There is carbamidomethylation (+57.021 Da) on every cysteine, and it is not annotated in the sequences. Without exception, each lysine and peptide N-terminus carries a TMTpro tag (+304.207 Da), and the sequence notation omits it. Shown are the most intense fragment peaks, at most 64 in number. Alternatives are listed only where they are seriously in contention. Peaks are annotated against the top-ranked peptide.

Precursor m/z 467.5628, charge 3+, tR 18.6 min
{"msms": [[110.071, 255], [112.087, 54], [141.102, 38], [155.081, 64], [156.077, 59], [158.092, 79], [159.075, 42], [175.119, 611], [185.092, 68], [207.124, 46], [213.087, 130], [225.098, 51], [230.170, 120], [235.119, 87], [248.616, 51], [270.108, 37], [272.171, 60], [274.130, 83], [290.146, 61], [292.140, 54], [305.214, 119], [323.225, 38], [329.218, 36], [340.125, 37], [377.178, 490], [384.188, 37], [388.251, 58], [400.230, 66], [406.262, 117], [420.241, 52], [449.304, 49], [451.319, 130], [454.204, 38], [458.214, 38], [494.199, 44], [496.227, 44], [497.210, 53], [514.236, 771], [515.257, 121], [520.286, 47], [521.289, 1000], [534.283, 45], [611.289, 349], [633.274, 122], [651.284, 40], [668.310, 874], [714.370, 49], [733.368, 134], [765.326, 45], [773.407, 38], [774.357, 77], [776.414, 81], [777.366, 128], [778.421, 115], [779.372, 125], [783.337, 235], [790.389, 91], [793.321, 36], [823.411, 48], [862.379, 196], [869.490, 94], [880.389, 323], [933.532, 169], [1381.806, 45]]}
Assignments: y1 175.119 | y2 290.146 | y3 377.178 | y4 514.236 | y5 611.289 | y6 668.310 | y7 783.337 | y8 880.389 | b1 406.262 | b2 521.289 | b4 733.368 | b5 790.389 | y1-17 158.092 | y4-18 496.227 | y4-17 497.210 | y4-18^2 248.616 | y6-17 651.284 | y7-18 765.326 | y8-18 862.379 | internal GP 155.081 | internal DP-28 185.092 | internal PH-28 207.124 | internal DP 213.087 | internal HS 225.098 | internal PH 235.119 | internal PDG 270.108 | internal GPH 292.140 | internal HSD 340.125 | imm H 110.071 | imm R-17 112.087 | whole tag 305.214
Peptide call: TDPDGPHSDR
Assignment confidence: 99%
Other possibilities: none in contention
Error: +0.9 ppm
Explained intensity: 74%
Bond coverage: 9 of 9
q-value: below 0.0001
Protein: Dipeptidyl peptidase 8 (Dpp8, Q80YA7)
Species: Mus musculus
Residues whose order the peaks leave open: none

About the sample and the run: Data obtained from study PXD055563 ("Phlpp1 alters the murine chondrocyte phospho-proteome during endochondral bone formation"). Taxonomy: Mus musculus. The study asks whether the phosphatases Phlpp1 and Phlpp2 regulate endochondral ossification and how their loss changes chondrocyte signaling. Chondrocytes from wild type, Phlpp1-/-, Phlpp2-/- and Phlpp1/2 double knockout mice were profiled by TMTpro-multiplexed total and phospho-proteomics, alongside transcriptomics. Experimental condition: material: chondrocytes; extract: total protein (unenriched); fraction: 05. The proteins had been digested by trypsin. Analysis was carried out on Orbitrap Fusion Lumos.